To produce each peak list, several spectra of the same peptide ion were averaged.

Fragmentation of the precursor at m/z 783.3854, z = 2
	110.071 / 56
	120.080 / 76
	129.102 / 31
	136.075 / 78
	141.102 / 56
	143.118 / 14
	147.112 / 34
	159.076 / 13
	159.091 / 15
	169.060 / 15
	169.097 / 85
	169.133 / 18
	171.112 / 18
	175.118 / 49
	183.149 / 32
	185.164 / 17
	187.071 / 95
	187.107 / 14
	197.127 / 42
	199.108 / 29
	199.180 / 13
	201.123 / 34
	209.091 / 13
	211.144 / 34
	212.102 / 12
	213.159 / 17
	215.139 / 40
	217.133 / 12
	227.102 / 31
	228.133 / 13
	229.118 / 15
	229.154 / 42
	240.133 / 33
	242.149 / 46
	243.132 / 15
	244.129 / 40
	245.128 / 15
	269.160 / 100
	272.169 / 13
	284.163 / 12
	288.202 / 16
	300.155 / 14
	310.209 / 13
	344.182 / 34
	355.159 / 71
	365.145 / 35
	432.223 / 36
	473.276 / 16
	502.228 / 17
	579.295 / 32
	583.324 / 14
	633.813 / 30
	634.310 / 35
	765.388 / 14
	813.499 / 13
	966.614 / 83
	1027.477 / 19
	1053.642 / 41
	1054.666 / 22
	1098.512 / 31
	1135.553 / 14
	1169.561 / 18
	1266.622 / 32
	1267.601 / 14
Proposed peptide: EGLPAADFSVFYHL
Confidence: 99%
Modifications: none
Molecular formula: C75H104N16O21
Matched intensity: 41%
Bond coverage: 9 of 13
Source protein: NADH-quinone oxidoreductase subunit C/D (nuoC, P33599)
Protein positions: 85-98
Organism: Escherichia coli
Labelled peaks:
110.071: H immonium
120.080: F immonium
136.075: Y immonium
159.076: a2
169.060: b2-H2O
187.071: b2
240.133: int PAA
269.160: y2
300.155: b3
355.159: int PAAD
432.223: y3
502.228: int PAADF
579.295: y4
633.813: y11^2
634.310: y11^2 13C
765.388: y6
1027.477: y8
1098.512: y9
1169.561: y10
1266.622: y11

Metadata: The specimen is from Escherichia coli. Frag. method: HCD.